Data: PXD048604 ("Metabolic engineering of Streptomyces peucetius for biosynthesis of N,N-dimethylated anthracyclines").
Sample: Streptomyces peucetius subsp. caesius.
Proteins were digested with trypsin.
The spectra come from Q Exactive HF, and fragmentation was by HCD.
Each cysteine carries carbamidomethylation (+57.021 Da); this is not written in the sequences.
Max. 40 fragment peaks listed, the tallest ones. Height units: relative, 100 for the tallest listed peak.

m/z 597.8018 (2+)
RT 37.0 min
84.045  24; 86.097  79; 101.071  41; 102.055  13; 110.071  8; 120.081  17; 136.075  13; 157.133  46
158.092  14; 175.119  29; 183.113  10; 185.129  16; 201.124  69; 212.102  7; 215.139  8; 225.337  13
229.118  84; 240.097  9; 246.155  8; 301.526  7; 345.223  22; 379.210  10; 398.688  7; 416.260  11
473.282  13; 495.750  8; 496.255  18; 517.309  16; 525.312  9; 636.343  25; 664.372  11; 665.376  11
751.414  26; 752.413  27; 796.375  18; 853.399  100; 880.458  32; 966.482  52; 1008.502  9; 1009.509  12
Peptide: VEIGCYQGLR
Confidence: near certain
Alternative assignments: none close
Modifications: only the fixed ones; Monoisotopic mass: 1193.5863 Da; Precursor mass error: +2.3 ppm; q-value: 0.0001; Source protein: Small ribosomal subunit protein uS13 (rpsM, A0ABY6IA36); Location: 82-91; Order not fixed by the main ion series: V1-E2, G8-L9
Marked peaks:
* 853.399 = y(7)+
* 229.118 = b(2)+
* 86.097 = Imm-L/I
* 201.124 = a(2)+
* 966.482 = y(8)+
* 101.071 = Imm-Q
* 175.119 = y(1)+
* 636.343 = y(5)+
* 84.045 = Imm-E-H2O
* 345.223 = y(3)+
* 796.375 = y(6)+
* 158.092 = y(1)-NH3+
* 473.282 = y(4)+
* 136.075 = Imm-Y
* 102.055 = Imm-E
* 398.688 = y(6)++
Probably mixed in: ALQESFTAVAR [z=2] - b(2)+ 185.129, y(2)+ 246.155, y(4)+ 416.260, y(5)+ 517.309, y(6)+ 664.372, y(9)+ 1008.502